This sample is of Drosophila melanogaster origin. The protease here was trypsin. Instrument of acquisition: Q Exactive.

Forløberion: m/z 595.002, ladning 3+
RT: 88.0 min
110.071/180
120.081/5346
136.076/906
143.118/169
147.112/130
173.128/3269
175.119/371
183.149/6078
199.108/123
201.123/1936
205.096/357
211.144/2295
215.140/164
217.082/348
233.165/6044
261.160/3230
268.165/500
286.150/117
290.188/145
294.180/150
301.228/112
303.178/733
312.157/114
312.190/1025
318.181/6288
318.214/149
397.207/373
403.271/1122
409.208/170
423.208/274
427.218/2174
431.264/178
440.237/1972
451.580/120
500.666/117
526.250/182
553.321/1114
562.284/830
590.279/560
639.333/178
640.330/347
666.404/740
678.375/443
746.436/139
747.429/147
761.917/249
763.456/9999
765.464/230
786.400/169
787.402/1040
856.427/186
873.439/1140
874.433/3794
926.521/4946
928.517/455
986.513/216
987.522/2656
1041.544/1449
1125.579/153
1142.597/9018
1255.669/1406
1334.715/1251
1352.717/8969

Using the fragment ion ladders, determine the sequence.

The precursor at m/z 595.002, charge 3+, has a neutral mass of 1781.984 Da.

y series, C-terminal residue first, counted from water plus a proton (19.018):
y1 175.119: +156.101 = R
y2 303.178: +128.059 = Q
y3 440.237: +137.059 = H
y4 553.321: +113.084 = L/I
y5 666.404: +113.083 = L/I
y6 763.456: +97.052 = P
y7 926.521: +163.065 = Y
y8 1041.544: +115.023 = D
y9 1142.597: +101.053 = T
y10 1255.669: +113.072 = L/I
y11 1352.717: +97.048 = P
MH+ minus the last y ion: 430.27 = a gap that this step does not resolve

Reading the b ions from the N-terminus, with a proton (1.007) as the start:
b2 261.160: +260.153 = possibly F + L/I
b3 318.181: +57.021 = G
b4 431.264: +113.083 = L/I

Sequence with mass gaps: [260.153 Da]GLPLTDYPLLHQR. L stands for leucine or isoleucine, which have the same mass.

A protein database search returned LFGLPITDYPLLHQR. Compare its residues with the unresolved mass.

- LF: calculated 260.152, observed 260.153
Peptide mass: 1781.983 Da (calculated).

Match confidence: secure
Peak labels:
- 110.071: H immonium
- 120.081: F immonium
- 136.076: Y immonium
- 175.119: y1
- 183.149: int. LP-CO
- 205.096: int. FG
- 211.144: int. LP
- 215.140: int. IT
- 217.082: int. TD
- 233.165: a2
- 261.160: b2
- 268.165: int. GLP
- 286.150: y2-NH3
- 290.188: a3
- 294.180: int. PIT-H2O
- 303.178: y2
- 312.190: int. PIT
- 318.181: b3
- 403.271: a4
- 423.208: y3-NH3
- 427.218: int. PITD
- 431.264: b4
- 440.237: y3
- 553.321: y4
- 590.279: int. PITDY
- 666.404: y5
- 746.436: y6-NH3
- 761.917: y13 2+
- 763.456: y6
- 926.521: y7
- 1041.544: y8
- 1125.579: y9-NH3
- 1142.597: y9
- 1255.669: y10
- 1334.715: y11-H2O
- 1352.717: y11
Likely also present: SLISFLESYK (2+), giving y1 147.112, b2 201.123, y3 397.207, y4 526.250, y5 639.333, y6 786.400, y7 873.439, y8 986.513